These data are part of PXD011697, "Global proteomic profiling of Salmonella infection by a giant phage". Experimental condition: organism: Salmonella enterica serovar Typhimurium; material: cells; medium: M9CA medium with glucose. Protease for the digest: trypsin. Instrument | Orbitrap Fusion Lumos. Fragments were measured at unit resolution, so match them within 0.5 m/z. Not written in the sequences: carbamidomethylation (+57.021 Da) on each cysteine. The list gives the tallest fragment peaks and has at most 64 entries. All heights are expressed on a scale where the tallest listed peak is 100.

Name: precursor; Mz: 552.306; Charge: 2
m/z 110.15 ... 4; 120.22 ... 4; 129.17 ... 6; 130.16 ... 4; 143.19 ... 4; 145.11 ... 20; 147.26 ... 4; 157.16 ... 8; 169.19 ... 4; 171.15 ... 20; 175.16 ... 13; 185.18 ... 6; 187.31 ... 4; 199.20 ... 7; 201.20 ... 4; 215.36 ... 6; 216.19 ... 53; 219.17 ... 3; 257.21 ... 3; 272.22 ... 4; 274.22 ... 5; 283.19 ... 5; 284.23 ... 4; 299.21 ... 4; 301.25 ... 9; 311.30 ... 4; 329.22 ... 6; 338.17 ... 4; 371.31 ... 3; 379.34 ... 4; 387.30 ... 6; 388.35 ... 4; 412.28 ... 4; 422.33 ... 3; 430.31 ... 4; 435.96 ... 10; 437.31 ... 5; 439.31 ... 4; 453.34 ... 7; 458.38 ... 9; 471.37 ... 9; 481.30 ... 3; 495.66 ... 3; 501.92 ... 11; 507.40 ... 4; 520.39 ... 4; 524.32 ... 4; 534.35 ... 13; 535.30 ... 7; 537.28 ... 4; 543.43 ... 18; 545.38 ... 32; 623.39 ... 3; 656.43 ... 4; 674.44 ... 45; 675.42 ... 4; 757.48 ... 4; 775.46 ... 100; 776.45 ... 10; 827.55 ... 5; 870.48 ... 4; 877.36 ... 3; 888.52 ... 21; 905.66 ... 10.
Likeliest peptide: SGALTESAIVR
Est. probability: 99%
Could also be: none close
Elemental formula: C46H82N14O17
Explained intensity: 66%
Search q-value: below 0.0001
Observed mass: 1102.597 Da
Assigned peaks: 775.46: y7, 216.19: b3, 674.44: y6, 545.38: y5, 888.52: y8, 145.11: b2, 543.43: p-H2O++, 175.16: y1, 776.45: y7 13C, 435.96: y8-H2O++, 458.38: y4, 301.25: a4, 471.37: y9-H2O++, 157.16: y1-H2O, 329.22: b4, 387.30: y3, 274.22: y2, 430.31: b5, 311.30: b4-H2O, 412.28: b5-H2O, 757.48: y7-H2O, 675.42: y6 13C, 656.43: y6-H2O, 870.48: y8-H2O, 257.21: y2-NH3